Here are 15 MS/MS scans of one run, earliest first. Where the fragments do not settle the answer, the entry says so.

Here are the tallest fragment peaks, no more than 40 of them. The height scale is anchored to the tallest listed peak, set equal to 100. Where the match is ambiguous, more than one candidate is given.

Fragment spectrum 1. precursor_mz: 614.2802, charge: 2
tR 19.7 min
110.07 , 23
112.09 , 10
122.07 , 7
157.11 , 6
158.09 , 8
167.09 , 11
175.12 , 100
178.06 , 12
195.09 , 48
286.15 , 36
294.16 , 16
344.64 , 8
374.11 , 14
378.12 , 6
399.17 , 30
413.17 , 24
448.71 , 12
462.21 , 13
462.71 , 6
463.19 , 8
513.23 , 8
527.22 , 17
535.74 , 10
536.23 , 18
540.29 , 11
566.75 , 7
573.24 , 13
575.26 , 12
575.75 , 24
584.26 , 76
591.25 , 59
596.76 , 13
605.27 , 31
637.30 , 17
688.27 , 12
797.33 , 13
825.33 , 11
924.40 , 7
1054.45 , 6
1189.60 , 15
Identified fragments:
m/z 175.12: y1
m/z 540.29: y4
m/z 195.09: b2
m/z 294.16: b3
m/z 688.27: b6
m/z 344.64: b6²⁺
m/z 825.33: b7
m/z 413.17: b7²⁺
m/z 924.40: b8
m/z 462.71: b8²⁺
m/z 527.22: b9²⁺
m/z 157.11: y1-H2O
m/z 158.09: y1-NH3
m/z 286.15: y2-H2O
m/z 637.30: y5-NH3
m/z 167.09: a2
m/z 797.33: a7
m/z 605.27: parent-H2O²⁺
m/z 110.07: Imm-H
m/z 112.09: Imm-R-NH3
ID: GHVLENHVER + a calcium ion in place of two protons (+37.947 Da) (site open)
ID confidence: good
Could also be: none
Protein: Inter-alpha-trypsin inhibitor heavy chain H1 (Itih1, Q61702)

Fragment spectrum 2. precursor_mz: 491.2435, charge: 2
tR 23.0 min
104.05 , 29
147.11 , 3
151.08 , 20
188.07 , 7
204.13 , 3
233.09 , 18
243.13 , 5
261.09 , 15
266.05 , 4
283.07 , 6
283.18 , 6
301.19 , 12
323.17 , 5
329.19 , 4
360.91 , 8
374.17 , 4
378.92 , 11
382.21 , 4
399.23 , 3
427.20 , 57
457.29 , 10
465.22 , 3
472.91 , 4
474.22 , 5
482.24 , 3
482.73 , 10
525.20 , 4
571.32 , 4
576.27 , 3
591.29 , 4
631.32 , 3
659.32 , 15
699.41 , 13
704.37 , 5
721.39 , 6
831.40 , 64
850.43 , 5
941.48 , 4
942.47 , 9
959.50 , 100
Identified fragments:
m/z 147.11: y1
m/z 204.13: y2
m/z 301.19: y3
m/z 457.29: y4
m/z 721.39: y6
m/z 261.09: b2
m/z 374.17: b3
m/z 525.20: b4
m/z 283.18: y3-H2O
m/z 591.29: y5-NH3
m/z 704.37: y6-NH3
m/z 233.09: a2
m/z 482.24: parent-H2O²⁺
m/z 482.73: parent-NH3²⁺
m/z 104.05: Imm-M
ID: MELERPGK and a sodium ion in place of a proton (+21.982 Da), position not fixed by the fragments
ID confidence: good
Could also be: none

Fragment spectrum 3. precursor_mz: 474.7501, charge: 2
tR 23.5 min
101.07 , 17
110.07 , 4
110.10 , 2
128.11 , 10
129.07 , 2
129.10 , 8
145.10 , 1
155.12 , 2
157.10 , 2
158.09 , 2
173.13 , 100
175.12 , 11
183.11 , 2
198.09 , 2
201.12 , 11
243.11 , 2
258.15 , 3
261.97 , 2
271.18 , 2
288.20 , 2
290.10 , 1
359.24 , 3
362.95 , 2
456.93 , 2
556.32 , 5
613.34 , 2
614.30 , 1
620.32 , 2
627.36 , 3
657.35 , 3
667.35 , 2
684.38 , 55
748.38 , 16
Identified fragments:
m/z 175.12: y1
m/z 288.20: y2
m/z 359.24: y3
m/z 620.32: y5
m/z 748.38: y7
m/z 201.12: b2
m/z 258.15: b3
m/z 158.09: y1-NH3
m/z 271.18: y2-NH3
m/z 556.32: y5-CH4SO
m/z 627.36: y6-CH4SO
m/z 684.38: y7-CH4SO
m/z 183.11: b2-H2O
m/z 173.13: a2
m/z 101.07: int. GA-CO
m/z 129.07: int. GA
m/z 129.10: int. VG-CO
m/z 157.10: int. VG
m/z 243.11: int. GAN
ID: TVGANM[+15.9949]ALR
ID confidence: firm
Could also be: none
Theoretical neutral mass: 947.4859 Da
Share of listed intensity explained: 87%
Cleavage: one end was not made by the enzyme

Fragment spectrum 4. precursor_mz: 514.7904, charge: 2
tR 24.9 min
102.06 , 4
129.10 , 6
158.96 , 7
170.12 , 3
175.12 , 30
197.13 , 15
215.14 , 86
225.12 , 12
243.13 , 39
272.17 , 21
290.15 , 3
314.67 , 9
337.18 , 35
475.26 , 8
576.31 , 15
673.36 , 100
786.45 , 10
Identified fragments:
m/z 175.12: y1
m/z 290.15: y2
m/z 475.26: y3
m/z 576.31: y4
m/z 673.36: y5
m/z 337.18: y5²⁺
m/z 786.45: y6
m/z 243.13: b2
m/z 225.12: b2-H2O
m/z 102.06: a1
m/z 215.14: a2
ID: ELLPTK[+57.0215]DR
ID confidence: fair
Could also be: ELLPTKD[+57.0215]R (speculative)
Positional isomers that this scan does not fully resolve.

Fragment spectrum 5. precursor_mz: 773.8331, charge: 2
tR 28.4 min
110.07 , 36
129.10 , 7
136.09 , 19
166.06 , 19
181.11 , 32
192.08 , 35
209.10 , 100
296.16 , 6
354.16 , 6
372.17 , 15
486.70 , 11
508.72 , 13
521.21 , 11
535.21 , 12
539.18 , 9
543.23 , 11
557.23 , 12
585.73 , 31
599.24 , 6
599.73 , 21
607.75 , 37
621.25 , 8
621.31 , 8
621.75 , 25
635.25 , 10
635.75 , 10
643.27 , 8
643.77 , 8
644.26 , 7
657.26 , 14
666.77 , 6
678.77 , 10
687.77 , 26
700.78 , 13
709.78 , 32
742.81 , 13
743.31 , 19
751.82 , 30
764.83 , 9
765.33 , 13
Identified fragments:
m/z 209.10: b2
m/z 372.17: b3
m/z 621.75: b11²⁺
m/z 657.26: b12²⁺
m/z 700.78: b13²⁺
m/z 129.10: y1-H2O
m/z 354.16: b3-H2O
m/z 181.11: a2
m/z 764.83: parent-H2O²⁺
m/z 765.33: parent-NH3²⁺
m/z 110.07: Imm-H
ID: AHYGGFTVQNEASK + a calcium ion in place of two protons (+37.947 Da) (site open)
ID confidence: tentative
Could also be: none

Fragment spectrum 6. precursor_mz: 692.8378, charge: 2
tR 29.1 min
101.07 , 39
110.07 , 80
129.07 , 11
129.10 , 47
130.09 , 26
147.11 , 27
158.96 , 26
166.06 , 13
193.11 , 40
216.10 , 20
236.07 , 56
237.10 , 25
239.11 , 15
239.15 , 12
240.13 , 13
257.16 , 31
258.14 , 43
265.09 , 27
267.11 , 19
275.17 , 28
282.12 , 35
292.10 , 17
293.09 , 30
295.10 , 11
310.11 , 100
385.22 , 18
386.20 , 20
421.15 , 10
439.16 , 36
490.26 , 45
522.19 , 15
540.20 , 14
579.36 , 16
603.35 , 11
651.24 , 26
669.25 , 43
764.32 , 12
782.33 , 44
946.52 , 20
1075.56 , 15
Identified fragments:
m/z 147.11: y1
m/z 275.17: y2
m/z 490.26: y4
m/z 603.35: y5
m/z 946.52: y8
m/z 1075.56: y9
m/z 310.11: b2
m/z 439.16: b3
m/z 540.20: b4
m/z 669.25: b5
m/z 782.33: b6
m/z 129.10: y1-H2O
m/z 130.09: y1-NH3
m/z 257.16: y2-H2O
m/z 258.14: y2-NH3
m/z 385.22: y3-H2O
m/z 386.20: y3-NH3
m/z 292.10: b2-H2O
m/z 421.15: b3-H2O
m/z 522.19: b4-H2O
m/z 651.24: b5-H2O
m/z 764.32: b6-H2O
m/z 282.12: a2
m/z 216.10: int. SQ
m/z 239.11: int. HE-CO
m/z 267.11: int. HE
m/z 101.07: Imm-Q
m/z 110.07: Imm-H
ID: [+57.0215]-DHETELLSQQK
ID confidence: fair
Could also be: DH[+57.0215]ETELLSQQK (speculative)
Positional isomers that this scan does not fully resolve.

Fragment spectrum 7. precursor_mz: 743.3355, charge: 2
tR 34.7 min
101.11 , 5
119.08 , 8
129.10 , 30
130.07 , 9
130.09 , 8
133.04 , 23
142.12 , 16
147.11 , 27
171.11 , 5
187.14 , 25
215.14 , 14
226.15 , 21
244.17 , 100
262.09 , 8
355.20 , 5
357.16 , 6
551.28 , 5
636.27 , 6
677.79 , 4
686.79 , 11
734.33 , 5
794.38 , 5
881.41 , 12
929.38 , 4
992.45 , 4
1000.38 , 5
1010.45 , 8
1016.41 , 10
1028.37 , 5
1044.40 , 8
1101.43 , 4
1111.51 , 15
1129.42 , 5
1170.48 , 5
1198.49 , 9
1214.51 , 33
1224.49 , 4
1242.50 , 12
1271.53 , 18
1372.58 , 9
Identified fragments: nothing assigned
ID: no confident match

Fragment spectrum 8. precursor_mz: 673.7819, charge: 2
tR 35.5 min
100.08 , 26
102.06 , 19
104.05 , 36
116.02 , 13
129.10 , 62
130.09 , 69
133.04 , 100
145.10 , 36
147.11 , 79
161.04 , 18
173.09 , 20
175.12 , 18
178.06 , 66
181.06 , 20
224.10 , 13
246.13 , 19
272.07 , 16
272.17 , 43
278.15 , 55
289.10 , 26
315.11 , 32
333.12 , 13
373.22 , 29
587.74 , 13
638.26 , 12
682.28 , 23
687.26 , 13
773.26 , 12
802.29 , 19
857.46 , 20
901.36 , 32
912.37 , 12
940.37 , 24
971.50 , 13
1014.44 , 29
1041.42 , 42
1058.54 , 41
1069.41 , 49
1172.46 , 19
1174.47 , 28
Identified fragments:
m/z 147.11: y1
m/z 278.15: y2
m/z 802.29: y6
m/z 901.36: y7
m/z 1014.44: y8
m/z 1174.47: y9
m/z 587.74: y9²⁺
m/z 638.26: y10²⁺
m/z 173.09: b2
m/z 333.12: b3
m/z 682.28: b6
m/z 940.37: b8
m/z 1069.41: b9
m/z 129.10: y1-H2O
m/z 130.09: y1-NH3
m/z 315.11: b3-H2O
m/z 145.10: a2
m/z 912.37: a8
m/z 1041.42: a9
m/z 102.06: Imm-E
m/z 104.05: Imm-M
m/z 133.04: Imm-C(cam)
ID: ATC[+57.0215]LVDEEEMK + a sodium ion in place of a proton (+21.982 Da) (site open)
ID confidence: good
Could also be: none
Protein: Inter-alpha-trypsin inhibitor heavy chain H1 (Itih1, Q61702)

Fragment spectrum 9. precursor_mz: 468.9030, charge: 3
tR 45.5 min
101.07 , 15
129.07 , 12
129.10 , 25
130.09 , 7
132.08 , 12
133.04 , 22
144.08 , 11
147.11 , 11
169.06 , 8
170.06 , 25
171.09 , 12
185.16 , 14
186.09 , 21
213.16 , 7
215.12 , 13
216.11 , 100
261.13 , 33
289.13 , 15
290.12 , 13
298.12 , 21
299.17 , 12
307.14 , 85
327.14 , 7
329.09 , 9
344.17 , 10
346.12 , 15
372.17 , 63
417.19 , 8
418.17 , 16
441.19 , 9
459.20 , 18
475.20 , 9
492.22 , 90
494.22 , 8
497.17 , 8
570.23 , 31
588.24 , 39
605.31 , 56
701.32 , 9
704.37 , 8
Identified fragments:
m/z 147.11: y1
m/z 307.14: y2
m/z 492.22: y4
m/z 605.31: y5
m/z 704.37: y6
m/z 372.17: b2
m/z 459.20: b3
m/z 588.24: b4
m/z 701.32: b5
m/z 129.10: y1-H2O
m/z 130.09: y1-NH3
m/z 289.13: y2-H2O
m/z 290.12: y2-NH3
m/z 417.19: y3-H2O
m/z 418.17: y3-NH3
m/z 475.20: y4-NH3
m/z 441.19: b3-H2O
m/z 570.23: b4-H2O
m/z 216.11: a1
m/z 344.17: a2
m/z 185.16: int. IV-CO
m/z 186.09: int. GQ
m/z 213.16: int. IV
m/z 299.17: int. IGQ
m/z 346.12: int. GQC[+57.0215]
m/z 101.07: Imm-Q
m/z 133.04: Imm-C(cam)
ID: [+57.0215]-WQSEIVIGQC[+57.0215]K
ID confidence: fair
Could also be: none

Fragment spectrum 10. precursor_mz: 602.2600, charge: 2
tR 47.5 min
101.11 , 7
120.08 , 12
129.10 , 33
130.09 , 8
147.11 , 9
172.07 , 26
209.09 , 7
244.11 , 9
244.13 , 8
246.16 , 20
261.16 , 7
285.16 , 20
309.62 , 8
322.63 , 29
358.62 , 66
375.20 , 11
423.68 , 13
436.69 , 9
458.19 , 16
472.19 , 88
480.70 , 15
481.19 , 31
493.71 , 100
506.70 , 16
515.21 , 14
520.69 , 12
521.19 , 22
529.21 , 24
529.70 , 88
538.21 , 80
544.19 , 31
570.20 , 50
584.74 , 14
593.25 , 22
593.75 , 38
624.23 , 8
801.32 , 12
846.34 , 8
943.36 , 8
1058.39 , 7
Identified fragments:
m/z 147.11: y1
m/z 261.16: y2
m/z 375.20: y3
m/z 172.07: b2
m/z 285.16: b3
m/z 943.36: b8
m/z 129.10: y1-H2O
m/z 130.09: y1-NH3
m/z 244.13: y2-NH3
m/z 624.23: y5-NH3
m/z 593.25: parent-H2O²⁺
m/z 593.75: parent-NH3²⁺
m/z 101.11: Imm-K
m/z 120.08: Imm-F
ID: GNLFMDINNK + a calcium ion in place of two protons (+37.947 Da) (site open)
ID confidence: fair
Could also be: none

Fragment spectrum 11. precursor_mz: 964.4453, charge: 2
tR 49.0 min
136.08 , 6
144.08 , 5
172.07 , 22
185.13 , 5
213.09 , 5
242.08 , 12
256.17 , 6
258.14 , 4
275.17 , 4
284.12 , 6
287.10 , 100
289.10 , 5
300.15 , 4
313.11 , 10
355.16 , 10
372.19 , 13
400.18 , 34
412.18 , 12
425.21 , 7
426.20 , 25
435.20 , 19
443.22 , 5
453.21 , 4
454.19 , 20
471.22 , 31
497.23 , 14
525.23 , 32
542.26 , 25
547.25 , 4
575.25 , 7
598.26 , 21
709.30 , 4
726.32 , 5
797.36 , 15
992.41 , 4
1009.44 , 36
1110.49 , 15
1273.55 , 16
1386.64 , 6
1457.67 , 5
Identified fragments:
m/z 275.17: y2
m/z 435.20: y3
m/z 598.26: y4
m/z 726.32: y5
m/z 797.36: y6
m/z 1009.44: y8
m/z 1110.49: y9
m/z 1273.55: y10
m/z 1386.64: y11
m/z 1457.67: y12
m/z 172.07: b2
m/z 287.10: b3
m/z 400.18: b4
m/z 471.22: b5
m/z 542.26: b6
m/z 258.14: y2-NH3
m/z 709.30: y5-NH3
m/z 992.41: y8-NH3
m/z 453.21: b5-H2O
m/z 144.08: a2
m/z 372.19: a4
m/z 443.22: a5
m/z 185.13: int. LA
m/z 213.09: int. PD
m/z 256.17: int. LAA
m/z 284.12: int. PDA
m/z 289.10: int. C[+57.0215]Q
m/z 300.15: int. DLA
m/z 412.18: int. PDAQ
m/z 575.25: int. PDAQY
m/z 136.08: Imm-Y
ID: [+57.0215]-GGDLAAIYTPDAQYC[+57.0215]QK
ID confidence: fair
Could also be: none

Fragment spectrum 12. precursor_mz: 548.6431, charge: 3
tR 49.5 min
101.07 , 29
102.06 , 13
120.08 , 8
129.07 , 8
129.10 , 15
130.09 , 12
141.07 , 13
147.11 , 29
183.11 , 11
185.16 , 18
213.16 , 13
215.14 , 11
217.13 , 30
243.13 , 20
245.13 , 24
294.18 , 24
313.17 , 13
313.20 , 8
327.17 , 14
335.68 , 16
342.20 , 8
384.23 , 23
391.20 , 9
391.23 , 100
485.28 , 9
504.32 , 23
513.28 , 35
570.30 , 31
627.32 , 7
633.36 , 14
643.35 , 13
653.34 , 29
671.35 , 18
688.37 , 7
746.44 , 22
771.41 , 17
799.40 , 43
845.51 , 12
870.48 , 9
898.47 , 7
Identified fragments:
m/z 147.11: y1
m/z 294.18: y2
m/z 391.23: y3
m/z 504.32: y4
m/z 633.36: y5
m/z 746.44: y6
m/z 845.51: y7
m/z 313.20: b2
m/z 384.23: b3
m/z 513.28: b4
m/z 570.30: b5
m/z 671.35: b6
m/z 799.40: b7
m/z 898.47: b8
m/z 129.10: y1-H2O
m/z 130.09: y1-NH3
m/z 653.34: b6-H2O
m/z 327.17: b6-H2O²⁺
m/z 391.20: b7-H2O²⁺
m/z 485.28: a4
m/z 643.35: a6
m/z 771.41: a7
m/z 870.48: a8
m/z 185.16: int. VL-CO
m/z 213.16: int. VL
m/z 215.14: int. LE-CO
m/z 217.13: int. PF-CO
m/z 243.13: int. LE
m/z 245.13: int. PF
m/z 342.20: int. VLE
m/z 101.07: Imm-Q
m/z 102.06: Imm-E
m/z 120.08: Imm-F
ID: [+57.0215]-RVAEGTQVLELPFK
ID confidence: fair
Could also be: none

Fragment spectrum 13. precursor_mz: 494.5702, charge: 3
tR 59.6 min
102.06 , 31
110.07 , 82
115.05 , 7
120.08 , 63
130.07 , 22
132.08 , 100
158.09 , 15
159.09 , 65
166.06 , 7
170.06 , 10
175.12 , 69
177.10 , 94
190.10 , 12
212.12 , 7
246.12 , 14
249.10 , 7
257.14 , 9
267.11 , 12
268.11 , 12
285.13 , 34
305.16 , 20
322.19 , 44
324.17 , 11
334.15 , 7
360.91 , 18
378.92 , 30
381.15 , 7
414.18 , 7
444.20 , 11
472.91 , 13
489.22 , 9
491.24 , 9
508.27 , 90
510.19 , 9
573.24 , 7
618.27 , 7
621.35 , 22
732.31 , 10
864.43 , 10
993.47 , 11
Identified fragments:
m/z 175.12: y1
m/z 322.19: y2
m/z 508.27: y3
m/z 621.35: y4
m/z 864.43: y6
m/z 993.47: y7
m/z 489.22: b3
m/z 618.27: b4
m/z 732.31: b5
m/z 158.09: y1-NH3
m/z 305.16: y2-NH3
m/z 491.24: y3-NH3
m/z 246.12: y3-NH3²⁺
m/z 334.15: b2-H2O
m/z 177.10: a1
m/z 324.17: a2
m/z 249.10: int. HE-H2O
m/z 257.14: int. FH-CO
m/z 267.11: int. HE
m/z 285.13: int. FH
m/z 381.15: int. HEN
m/z 414.18: int. FHE
m/z 510.19: int. HENE
m/z 102.06: Imm-E
m/z 110.07: Imm-H
m/z 120.08: Imm-F
m/z 159.09: Imm-W
ID: [+57.0215]-FFHENELWFR
ID confidence: tentative
Could also be: FFH[+57.0215]ENELWFR (speculative)
Positional isomers that this scan does not fully resolve.

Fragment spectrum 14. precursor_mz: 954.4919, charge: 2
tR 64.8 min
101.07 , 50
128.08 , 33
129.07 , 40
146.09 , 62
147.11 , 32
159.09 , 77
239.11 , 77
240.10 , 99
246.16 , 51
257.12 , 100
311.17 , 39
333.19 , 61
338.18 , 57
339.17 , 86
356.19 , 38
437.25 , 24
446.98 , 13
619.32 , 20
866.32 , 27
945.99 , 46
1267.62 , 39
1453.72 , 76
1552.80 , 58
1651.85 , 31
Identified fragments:
m/z 147.11: y1
m/z 333.19: y2
m/z 619.32: y5
m/z 1267.62: y11
m/z 1453.72: y13
m/z 1552.80: y14
m/z 1651.85: y15
m/z 257.12: b2
m/z 356.19: b3
m/z 239.11: b2-H2O
m/z 240.10: b2-NH3
m/z 338.18: b3-H2O
m/z 339.17: b3-NH3
m/z 437.25: b4-H2O
m/z 101.07: a1
m/z 945.99: parent-NH3²⁺
m/z 159.09: Imm-W
ID: QQVVSVEEALLATGQWK with a sodium ion in place of a proton (+21.982 Da); the site is not settled
ID confidence: tentative
Could also be: none

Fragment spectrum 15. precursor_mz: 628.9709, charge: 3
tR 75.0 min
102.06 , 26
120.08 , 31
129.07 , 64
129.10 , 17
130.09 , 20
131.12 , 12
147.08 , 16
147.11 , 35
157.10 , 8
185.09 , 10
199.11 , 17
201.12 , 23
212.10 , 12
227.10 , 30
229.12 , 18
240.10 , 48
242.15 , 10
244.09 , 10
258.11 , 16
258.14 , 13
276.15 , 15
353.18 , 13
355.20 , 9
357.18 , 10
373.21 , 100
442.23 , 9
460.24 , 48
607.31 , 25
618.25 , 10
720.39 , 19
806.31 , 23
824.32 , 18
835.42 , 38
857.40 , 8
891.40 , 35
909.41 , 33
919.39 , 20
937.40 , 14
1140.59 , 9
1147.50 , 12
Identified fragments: nothing assigned
ID: not identified

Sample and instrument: Source organism: Mus musculus. The study used heparin affinity proteomics to identify heparin-binding proteins in pancreas and plasma of normal mice and mice with caerulein-induced acute pancreatitis. This dataset covers the heparin-bound fraction of plasma from normal mice and mice with acute pancreatitis. Citrated plasma diluted, heparin affinity chromatography, 2 M NaCl eluate adsorbed on StrataClean beads, on-bead trypsin digestion, yeast enolase spike; nanoLC C18 2 h gradient, Q Exactive top10 data-dependent acquisition, Top3 label-free quantification. The sample: strain: CD1; material: plasma; extract: heparin-bound fraction; health: normal pancreas. Protein cleavage by trypsin. The mass spectrometer used for acquisition was Q Exactive.